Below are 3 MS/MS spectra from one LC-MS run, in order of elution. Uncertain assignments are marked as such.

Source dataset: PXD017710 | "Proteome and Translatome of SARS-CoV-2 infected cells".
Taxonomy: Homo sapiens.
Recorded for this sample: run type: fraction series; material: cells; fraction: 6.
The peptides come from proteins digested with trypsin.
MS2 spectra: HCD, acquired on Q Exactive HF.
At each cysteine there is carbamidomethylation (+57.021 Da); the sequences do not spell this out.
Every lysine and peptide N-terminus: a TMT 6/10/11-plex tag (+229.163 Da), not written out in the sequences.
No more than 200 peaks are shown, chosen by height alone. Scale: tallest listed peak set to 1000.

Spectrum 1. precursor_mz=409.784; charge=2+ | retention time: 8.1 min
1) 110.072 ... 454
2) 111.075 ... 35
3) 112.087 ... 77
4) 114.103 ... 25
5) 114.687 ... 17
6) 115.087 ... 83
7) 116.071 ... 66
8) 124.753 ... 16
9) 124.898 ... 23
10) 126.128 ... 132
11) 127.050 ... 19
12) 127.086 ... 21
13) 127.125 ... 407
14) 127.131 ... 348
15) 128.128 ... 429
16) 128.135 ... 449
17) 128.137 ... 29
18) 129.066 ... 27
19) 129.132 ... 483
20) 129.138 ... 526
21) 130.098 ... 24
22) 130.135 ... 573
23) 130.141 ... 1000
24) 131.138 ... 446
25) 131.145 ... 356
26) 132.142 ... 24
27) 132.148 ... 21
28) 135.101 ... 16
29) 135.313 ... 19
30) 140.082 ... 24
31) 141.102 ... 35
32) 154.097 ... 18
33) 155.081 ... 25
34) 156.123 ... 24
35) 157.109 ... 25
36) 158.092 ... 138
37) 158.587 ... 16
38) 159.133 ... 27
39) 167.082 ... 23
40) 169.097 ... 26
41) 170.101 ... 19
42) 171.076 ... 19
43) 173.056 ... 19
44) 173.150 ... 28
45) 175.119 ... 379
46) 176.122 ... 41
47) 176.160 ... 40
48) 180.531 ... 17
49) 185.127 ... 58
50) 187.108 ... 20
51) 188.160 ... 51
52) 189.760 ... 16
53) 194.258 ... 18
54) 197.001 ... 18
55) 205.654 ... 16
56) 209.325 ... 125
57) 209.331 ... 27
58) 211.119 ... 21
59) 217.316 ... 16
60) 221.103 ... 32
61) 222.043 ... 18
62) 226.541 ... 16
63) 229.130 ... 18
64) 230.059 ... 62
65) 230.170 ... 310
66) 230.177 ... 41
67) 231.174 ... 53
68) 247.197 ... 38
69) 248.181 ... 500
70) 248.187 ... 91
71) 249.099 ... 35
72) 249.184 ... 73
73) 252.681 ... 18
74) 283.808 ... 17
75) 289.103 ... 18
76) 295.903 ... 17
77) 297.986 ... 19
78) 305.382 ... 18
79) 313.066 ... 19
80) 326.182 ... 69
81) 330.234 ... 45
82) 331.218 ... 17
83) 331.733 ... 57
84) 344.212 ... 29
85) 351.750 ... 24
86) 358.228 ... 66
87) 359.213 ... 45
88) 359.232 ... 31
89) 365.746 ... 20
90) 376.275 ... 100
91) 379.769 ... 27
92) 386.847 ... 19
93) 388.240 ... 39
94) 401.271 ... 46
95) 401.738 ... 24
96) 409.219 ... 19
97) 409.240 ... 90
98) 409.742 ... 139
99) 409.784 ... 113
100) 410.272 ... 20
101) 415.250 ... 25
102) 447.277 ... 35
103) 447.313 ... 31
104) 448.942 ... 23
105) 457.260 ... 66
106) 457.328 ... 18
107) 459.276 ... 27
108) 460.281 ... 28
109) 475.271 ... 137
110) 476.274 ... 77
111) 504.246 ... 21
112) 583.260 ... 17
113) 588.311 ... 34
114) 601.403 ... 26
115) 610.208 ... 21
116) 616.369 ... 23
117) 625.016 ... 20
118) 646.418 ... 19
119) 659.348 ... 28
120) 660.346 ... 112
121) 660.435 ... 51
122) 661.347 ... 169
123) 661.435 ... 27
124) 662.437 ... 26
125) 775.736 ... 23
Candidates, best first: no confident match

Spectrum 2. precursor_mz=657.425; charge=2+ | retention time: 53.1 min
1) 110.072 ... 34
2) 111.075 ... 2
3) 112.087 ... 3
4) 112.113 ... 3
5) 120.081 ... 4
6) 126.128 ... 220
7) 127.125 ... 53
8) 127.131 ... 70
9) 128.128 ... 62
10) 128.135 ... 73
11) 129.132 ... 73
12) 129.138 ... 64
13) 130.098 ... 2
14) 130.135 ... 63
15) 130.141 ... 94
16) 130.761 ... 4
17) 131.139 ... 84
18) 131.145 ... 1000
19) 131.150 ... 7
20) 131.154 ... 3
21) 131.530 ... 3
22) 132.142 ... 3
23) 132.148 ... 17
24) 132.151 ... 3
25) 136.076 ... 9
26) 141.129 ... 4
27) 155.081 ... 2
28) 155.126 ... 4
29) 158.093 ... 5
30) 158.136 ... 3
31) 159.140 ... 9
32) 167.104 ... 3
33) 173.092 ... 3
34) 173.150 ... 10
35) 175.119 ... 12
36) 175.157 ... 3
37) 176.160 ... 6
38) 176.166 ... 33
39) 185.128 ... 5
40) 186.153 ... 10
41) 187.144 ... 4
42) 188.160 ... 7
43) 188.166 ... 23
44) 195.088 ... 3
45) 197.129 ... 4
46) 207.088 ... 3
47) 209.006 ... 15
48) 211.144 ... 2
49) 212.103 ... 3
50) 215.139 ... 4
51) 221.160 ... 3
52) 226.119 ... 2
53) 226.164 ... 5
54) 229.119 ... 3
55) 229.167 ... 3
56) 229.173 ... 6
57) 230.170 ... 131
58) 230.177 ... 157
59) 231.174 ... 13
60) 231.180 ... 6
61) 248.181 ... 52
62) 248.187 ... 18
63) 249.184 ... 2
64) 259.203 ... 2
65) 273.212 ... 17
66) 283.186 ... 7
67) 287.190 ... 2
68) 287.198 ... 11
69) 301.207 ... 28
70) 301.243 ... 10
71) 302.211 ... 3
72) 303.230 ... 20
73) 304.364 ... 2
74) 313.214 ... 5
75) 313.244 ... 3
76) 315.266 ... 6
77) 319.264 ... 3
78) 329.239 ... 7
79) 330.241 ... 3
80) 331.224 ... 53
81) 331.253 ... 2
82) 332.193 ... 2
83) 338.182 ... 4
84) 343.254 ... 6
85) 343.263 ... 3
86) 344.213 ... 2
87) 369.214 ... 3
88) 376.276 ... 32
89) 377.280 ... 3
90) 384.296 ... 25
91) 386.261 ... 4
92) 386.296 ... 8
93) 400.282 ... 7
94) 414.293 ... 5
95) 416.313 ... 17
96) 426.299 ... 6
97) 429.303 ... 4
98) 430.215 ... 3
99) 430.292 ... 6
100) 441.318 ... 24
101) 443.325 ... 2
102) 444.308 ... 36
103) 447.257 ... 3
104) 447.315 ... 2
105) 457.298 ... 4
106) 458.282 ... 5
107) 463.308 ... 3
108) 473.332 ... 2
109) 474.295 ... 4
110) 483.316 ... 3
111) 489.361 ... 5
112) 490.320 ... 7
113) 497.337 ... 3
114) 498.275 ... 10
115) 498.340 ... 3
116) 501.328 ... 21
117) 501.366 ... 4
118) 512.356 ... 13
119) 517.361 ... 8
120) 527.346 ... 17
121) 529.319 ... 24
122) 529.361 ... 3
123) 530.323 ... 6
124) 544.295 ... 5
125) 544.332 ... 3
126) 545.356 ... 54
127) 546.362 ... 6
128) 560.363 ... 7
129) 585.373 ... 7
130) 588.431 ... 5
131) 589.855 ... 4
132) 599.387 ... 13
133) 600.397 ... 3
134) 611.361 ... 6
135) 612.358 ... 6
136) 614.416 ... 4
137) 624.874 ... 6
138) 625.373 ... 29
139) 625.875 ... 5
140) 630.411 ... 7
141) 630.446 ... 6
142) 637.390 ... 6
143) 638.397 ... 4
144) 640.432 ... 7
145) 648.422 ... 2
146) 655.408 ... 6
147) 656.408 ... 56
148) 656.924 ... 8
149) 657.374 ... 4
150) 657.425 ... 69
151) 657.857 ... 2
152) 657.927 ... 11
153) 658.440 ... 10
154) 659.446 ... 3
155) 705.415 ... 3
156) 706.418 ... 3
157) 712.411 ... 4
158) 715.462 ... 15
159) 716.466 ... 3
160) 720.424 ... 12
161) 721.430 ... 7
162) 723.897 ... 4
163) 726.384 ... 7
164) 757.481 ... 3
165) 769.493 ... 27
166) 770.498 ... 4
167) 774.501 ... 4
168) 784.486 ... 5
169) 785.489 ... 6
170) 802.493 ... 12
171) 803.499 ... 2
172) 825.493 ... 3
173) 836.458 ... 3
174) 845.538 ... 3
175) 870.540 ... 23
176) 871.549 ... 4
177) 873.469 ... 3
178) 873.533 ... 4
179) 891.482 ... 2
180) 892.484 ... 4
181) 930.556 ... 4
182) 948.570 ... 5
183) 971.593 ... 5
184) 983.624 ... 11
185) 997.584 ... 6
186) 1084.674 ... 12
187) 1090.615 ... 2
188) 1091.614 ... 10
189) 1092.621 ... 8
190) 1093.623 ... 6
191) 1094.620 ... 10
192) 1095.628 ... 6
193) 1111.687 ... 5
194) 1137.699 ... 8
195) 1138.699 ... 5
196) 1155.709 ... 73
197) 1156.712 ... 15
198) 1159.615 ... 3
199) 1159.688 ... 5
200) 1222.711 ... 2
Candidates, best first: unknown

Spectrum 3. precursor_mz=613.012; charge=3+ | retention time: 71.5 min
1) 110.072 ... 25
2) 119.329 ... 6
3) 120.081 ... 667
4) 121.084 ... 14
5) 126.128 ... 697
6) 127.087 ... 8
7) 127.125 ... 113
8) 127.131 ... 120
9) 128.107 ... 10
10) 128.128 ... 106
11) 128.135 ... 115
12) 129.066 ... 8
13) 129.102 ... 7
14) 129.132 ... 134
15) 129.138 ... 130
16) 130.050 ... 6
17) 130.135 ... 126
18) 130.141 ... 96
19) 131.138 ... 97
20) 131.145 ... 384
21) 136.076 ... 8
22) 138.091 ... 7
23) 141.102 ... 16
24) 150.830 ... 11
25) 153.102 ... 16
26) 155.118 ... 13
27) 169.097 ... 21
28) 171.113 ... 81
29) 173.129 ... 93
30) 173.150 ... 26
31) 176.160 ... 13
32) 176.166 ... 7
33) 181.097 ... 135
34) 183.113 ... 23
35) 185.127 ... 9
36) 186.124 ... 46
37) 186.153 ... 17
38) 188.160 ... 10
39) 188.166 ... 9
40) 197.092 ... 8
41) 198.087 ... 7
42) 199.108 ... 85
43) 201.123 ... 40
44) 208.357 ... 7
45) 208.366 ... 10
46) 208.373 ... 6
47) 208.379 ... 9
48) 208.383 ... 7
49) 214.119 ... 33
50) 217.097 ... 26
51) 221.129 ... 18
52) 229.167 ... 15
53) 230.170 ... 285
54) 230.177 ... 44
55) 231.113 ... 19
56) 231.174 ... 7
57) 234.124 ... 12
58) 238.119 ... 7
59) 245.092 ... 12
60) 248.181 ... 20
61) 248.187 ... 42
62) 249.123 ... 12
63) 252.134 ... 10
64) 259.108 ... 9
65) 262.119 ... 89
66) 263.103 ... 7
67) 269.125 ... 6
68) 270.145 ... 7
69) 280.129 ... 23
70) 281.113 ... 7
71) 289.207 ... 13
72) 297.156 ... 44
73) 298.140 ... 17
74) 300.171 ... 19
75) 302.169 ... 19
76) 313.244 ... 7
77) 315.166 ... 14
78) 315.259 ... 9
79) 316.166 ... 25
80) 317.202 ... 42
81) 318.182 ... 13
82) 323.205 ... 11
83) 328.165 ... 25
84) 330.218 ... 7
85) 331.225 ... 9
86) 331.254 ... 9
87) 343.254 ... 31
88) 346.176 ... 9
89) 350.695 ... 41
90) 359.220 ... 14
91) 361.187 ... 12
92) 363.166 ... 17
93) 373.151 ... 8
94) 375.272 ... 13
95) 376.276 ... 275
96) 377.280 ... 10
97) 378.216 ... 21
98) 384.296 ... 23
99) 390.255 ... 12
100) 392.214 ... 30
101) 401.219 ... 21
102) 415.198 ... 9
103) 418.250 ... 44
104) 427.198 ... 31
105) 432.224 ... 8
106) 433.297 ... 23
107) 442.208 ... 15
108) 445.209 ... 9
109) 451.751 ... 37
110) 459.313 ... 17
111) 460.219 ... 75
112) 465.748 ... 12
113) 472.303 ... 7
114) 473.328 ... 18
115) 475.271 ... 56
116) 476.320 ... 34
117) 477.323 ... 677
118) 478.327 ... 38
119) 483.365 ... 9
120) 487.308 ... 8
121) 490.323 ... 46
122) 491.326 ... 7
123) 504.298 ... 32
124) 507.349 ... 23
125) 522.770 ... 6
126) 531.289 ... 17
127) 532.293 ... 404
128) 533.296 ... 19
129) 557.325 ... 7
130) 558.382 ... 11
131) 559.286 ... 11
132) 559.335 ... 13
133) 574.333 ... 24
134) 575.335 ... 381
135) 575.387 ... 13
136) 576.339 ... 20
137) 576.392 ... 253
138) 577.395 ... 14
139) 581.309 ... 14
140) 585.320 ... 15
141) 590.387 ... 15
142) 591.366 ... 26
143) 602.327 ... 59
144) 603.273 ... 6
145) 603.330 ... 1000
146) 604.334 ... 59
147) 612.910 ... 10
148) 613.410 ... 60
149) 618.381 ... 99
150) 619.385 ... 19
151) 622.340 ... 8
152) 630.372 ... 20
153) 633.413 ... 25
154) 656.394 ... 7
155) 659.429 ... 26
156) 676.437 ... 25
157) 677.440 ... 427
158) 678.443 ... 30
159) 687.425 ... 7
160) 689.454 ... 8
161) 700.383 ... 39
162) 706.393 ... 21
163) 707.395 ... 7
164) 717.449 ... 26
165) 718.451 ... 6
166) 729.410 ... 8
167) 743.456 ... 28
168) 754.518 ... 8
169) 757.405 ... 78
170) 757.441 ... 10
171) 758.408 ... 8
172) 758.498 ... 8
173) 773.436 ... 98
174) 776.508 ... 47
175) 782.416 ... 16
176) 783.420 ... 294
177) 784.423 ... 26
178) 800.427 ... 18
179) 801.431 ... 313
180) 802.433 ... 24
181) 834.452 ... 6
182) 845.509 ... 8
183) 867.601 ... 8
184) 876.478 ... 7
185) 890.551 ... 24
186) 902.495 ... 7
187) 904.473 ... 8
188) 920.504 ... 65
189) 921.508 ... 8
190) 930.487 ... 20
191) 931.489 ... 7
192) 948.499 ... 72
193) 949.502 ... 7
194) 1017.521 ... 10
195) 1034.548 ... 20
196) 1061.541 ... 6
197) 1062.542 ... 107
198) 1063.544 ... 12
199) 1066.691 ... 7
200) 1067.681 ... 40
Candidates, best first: unknown
Seems to contain ions of: STGGAPTFNVTVTK [z=3] - y1 376.276, b2 418.250, b3 475.271, y2 477.323, b4 532.293, y3 576.392, b5 603.330, y4 677.440, b6 700.383, y5 776.508, b7 801.431, y6 890.551, b8 948.499, b9 1062.542